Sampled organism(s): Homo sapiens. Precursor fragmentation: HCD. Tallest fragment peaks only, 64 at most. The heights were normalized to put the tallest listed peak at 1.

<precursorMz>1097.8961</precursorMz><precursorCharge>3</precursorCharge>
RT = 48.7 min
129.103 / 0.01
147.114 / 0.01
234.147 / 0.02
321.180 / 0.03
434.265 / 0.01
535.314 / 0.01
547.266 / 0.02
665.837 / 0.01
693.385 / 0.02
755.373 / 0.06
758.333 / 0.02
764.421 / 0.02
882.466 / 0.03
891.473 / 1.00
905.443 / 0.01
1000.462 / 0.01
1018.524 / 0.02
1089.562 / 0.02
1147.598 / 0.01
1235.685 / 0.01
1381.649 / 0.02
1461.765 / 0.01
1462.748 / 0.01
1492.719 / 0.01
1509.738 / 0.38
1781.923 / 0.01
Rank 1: ALLSSAVDHGSDEVKFRQDLMNIAGTTLSSK isolated at M+1
Conf.: 0.40
Could also be: ALLSSAVDHGSDEVKFRQ(+0.98)DLMNIAGTTLSSK - 0.40; ALLSSAVDHGSDEVKFRQDLMN(+0.98)IAGTTLSSK - 0.10
Protein: T-complex protein 1 subunit beta (CCT2, P78371)
Interpreted peaks for the leading candidate: y1+ (147.114), y2+ (234.147), y3+ (321.180), y4+ (434.265), y5+ (535.314), y7+ (693.385), y8+ (764.421), y12+ (1235.685), y16+ (1781.923), y16++ (891.473), y1-H2O+ (129.103), y16-H2O++ (882.466), int(FRQD) (547.266)